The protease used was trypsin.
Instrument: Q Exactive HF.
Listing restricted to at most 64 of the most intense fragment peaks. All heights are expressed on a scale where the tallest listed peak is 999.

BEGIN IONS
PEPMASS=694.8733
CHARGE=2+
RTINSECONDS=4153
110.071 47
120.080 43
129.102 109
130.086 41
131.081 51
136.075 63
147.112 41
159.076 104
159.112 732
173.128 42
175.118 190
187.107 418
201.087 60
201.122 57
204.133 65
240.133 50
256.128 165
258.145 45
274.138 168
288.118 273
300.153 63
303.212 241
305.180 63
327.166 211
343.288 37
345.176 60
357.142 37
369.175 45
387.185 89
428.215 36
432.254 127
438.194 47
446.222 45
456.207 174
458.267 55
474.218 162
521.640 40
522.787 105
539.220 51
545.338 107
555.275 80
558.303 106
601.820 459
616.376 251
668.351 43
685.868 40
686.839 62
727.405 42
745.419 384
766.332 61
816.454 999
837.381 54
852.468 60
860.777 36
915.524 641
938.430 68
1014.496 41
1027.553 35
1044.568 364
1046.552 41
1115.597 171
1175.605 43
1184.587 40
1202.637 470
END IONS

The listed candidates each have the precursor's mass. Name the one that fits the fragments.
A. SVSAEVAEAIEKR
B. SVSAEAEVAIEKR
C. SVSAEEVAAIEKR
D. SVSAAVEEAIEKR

Answer: A

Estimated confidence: very strong
Annotated peaks: 131.08 (int. SA-CO), 159.08 (int. SA), 159.11 (a2), 175.12 (y1), 187.11 (b2), 201.09 (int. AE), 240.13 (int. EK-H2O), 256.13 (b3-H2O), 258.15 (int. EK), 274.14 (b3), 288.12 (int. SAE), 300.15 (int. AEV), 303.21 (y2), 327.17 (b4-H2O), 345.18 (b4), 387.19 (int. VSAE), 432.25 (y3), 446.22 (a5), 456.21 (b5-H2O), 458.27 (y8++), 474.22 (b5), 522.79 (y9++), 545.34 (y4), 555.28 (b6-H2O), 558.30 (y10++), 601.82 (y11++), 616.38 (y5), 685.87 (p-H2O++), 727.41 (y6-H2O), 745.42 (y6), 816.45 (y7), 915.52 (y8), 1044.57 (y9), 1115.60 (y10), 1202.64 (y11)